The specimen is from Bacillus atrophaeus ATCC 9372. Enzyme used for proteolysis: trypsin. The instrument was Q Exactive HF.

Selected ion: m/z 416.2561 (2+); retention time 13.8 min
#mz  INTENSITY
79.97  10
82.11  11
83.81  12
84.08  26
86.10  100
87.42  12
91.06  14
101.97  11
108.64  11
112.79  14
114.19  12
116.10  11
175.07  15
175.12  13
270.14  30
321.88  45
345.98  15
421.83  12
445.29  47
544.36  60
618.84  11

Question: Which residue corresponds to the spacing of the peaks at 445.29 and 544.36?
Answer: Delta = 99.07; match: valine (V) (residue mass 99.07).

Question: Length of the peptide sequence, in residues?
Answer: Residue count: 8.

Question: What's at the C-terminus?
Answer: It is arginine (R).

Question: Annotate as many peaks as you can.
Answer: 175.12 is y1 +R, 445.29 is y4 +AAK, 544.36 is y5 +V, 175.07 is b2 +SS, 270.14 is b3-18, 84.08 is imm(K-17), 86.10 is imm(L/I)

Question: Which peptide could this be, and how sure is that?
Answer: SSIVAAKR (firm)